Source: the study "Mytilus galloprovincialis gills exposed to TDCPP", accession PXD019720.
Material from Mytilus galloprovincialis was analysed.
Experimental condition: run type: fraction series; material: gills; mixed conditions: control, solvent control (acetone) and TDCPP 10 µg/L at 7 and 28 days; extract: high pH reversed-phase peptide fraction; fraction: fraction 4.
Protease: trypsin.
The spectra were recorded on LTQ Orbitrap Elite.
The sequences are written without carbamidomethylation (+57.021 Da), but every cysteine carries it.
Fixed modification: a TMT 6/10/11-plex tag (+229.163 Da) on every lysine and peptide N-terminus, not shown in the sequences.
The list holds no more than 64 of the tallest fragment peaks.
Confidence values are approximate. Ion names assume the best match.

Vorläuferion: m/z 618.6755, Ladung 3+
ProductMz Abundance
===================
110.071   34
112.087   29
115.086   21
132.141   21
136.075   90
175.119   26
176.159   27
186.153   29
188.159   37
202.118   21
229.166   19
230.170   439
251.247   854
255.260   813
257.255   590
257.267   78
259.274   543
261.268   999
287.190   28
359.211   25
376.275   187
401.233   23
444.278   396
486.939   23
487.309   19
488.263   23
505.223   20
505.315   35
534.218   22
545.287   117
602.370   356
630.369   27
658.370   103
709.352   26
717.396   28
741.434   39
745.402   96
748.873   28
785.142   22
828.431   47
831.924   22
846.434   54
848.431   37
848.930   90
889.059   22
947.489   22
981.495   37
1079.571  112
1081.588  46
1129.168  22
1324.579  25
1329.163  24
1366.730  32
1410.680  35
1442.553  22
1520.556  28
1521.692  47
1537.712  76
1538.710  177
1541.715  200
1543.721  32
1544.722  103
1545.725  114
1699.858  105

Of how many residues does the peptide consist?
The peptide is 13 residues long.

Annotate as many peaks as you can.
376.275 = y1 +K | 505.315 = y2 +E | 602.370 = y3 +P | 287.190 = b1 +G | 401.233 = b2 +N | 488.263 = b3 +S | 545.287 = b4 +G | 658.370 = b5 +L | 745.402 = b6 +S | 487.309 = y2-H2O | 828.431 = b7-H2O | 112.087 = imm. R-NH3 | 136.075 = imm. Y | 230.170 = intact tag

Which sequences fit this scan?
1. GNSGLSTYSRPEK - 0.99